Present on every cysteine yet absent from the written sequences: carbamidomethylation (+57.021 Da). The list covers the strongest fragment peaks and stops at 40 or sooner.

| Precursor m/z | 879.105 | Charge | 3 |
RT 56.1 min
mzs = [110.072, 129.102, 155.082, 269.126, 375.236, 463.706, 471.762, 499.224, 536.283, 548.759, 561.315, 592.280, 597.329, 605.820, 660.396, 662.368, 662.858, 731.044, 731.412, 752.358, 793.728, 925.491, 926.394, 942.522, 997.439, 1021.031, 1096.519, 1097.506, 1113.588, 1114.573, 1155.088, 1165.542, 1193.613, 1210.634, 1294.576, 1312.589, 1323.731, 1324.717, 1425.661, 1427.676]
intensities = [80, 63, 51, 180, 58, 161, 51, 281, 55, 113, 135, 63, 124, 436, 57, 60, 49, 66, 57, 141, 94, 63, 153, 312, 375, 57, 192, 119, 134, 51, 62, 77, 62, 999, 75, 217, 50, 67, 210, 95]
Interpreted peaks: nothing assigned
First choice: unidentified
Precursor neutral mass: 2634.293 Da

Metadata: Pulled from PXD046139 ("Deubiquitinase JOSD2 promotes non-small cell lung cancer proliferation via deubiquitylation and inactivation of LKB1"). Material from Homo sapiens was analysed. The study asks how the deubiquitinase JOSD2 promotes non-small cell lung cancer growth, and it identifies LKB1 as a substrate whose kinase activity JOSD2 suppresses. Recorded for this sample: material: cell lysate affinity pull-down. Protease for the digest: trypsin. Tandem mass spectra were obtained on Q Exactive Plus by means of HCD fragmentation.